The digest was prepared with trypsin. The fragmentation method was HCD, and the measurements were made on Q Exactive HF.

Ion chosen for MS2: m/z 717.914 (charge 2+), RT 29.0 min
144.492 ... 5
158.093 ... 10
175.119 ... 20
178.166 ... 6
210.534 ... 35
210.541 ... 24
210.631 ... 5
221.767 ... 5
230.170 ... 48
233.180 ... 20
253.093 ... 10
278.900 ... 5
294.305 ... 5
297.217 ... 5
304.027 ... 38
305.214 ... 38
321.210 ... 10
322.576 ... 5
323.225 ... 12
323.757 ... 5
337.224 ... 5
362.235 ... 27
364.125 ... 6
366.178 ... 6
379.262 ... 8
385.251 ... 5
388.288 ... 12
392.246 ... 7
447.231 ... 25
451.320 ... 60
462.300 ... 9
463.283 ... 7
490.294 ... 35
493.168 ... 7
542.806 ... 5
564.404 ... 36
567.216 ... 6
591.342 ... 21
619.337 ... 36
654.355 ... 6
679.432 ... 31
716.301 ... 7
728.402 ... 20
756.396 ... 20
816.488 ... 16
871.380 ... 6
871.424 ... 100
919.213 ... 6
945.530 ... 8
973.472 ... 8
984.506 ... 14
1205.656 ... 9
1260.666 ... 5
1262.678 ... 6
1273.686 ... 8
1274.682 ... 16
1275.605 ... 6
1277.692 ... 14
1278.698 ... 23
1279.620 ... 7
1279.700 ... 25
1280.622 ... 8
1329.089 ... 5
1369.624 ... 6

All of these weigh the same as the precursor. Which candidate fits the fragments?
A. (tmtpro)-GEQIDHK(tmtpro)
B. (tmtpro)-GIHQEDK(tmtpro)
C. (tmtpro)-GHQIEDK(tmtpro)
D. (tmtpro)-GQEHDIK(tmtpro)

D - (tmtpro)-GQEHDIK(tmtpro). Matched b and y fragment ions: 5 for A, 3 for B, 3 for C and 11 for D.

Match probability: 99%
Fragment annotation:
- 253.093: HD internal
- 305.214: tag ion
- 362.235: b1
- 366.178: HDI internal
- 451.320: y1
- 462.300: a2
- 490.294: b2
- 564.404: y2
- 591.342: a3
- 619.337: b3
- 679.432: y3
- 728.402: a4
- 756.396: b4
- 816.488: y4
- 871.424: b5
- 945.530: y5
- 984.506: b6